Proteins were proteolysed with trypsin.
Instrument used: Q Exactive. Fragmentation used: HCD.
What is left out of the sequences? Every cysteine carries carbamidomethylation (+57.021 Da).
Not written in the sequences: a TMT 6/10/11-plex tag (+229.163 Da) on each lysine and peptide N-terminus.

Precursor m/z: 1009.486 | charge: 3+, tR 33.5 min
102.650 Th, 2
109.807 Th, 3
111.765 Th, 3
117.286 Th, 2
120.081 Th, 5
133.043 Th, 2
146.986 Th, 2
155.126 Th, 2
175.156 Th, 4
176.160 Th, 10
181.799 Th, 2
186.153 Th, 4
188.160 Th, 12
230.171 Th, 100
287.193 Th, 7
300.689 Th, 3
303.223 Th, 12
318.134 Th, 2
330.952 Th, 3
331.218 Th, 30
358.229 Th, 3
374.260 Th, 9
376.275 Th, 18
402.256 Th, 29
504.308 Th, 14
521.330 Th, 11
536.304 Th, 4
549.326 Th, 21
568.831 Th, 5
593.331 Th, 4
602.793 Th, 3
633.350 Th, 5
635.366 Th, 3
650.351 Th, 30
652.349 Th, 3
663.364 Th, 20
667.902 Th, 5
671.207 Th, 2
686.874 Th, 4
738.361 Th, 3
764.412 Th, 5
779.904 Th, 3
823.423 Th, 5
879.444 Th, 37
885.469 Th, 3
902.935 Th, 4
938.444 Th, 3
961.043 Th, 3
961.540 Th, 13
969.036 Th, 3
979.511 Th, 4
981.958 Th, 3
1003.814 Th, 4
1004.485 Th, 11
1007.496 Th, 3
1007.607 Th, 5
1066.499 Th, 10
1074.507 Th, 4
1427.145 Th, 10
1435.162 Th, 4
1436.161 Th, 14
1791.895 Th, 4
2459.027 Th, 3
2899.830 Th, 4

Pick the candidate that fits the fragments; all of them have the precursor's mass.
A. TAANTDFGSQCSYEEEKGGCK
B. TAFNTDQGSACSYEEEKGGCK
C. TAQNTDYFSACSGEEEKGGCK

Best fit: B
Matched ions (b and y): 12 for A, 19 for B and 10 for C.

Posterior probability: 99%
Ion assignments: 120.081 is imm(F), 133.043 is imm(C(cam)), 230.171 is whole tag, 303.223 is a1, 331.218 is b1, 374.260 is a2, 376.275 is y1, 402.256 is b2, 504.308 is y5^2, 521.330 is a3, 536.304 is y2, 549.326 is b3, 568.831 is y6^2, 593.331 is y3, 633.350 is y7^2, 650.351 is y4, 663.364 is b4, 764.412 is b5, 879.444 is b6, 902.935 is y11^2, 938.444 is y12^2, 979.511 is a7, 981.958 is y13^2, 1003.814 is prec-NH3^3, 1007.496 is b7, 1007.607 is y5, 1074.507 is y15^2